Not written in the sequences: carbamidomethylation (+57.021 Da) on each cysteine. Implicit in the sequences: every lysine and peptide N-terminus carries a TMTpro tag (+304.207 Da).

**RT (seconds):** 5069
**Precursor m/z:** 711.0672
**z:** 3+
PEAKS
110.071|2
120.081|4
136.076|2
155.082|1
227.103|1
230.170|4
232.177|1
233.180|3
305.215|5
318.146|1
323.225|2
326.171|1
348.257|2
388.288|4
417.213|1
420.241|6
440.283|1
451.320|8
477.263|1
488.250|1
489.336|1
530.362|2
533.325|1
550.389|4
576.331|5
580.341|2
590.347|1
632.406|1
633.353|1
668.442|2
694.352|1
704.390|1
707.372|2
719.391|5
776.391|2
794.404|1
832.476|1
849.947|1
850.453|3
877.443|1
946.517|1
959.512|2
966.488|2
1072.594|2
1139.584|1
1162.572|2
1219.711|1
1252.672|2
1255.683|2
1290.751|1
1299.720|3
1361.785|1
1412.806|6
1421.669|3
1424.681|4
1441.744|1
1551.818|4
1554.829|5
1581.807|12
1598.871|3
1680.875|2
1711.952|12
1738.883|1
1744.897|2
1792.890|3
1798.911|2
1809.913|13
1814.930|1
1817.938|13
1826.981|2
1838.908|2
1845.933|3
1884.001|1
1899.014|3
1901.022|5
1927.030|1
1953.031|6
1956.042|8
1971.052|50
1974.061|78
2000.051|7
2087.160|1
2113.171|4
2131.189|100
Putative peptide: DLGEIGGIIGTNDVK + a sodium ion in place of a proton (+21.982 Da) (site open)
Assignment confidence: 0.40
Could also be: none
Identified fragments:
precursor	2131.189
y14	1711.952
b13	1581.807
y1	451.320
b1	420.241
y11	1412.806
tag ion	305.215
b4	719.391
y2	550.389
y10	1299.720
y13	1598.871
y6	959.512
b14	1680.875
y7	1072.594
b7	946.517
b2	533.325
b5	832.476
b3	590.347

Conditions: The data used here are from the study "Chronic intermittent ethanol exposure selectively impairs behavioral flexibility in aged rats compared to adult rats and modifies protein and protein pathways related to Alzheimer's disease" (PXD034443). The sample analysed here came from Rattus norvegicus. Sample conditions: material: hippocampus; time: aged (70 weeks old at start); tmt mix: ethanol gavage and water gavage rats; fraction: 2. The proteins were cleaved with trypsin. Analysis was carried out on Q Exactive HF.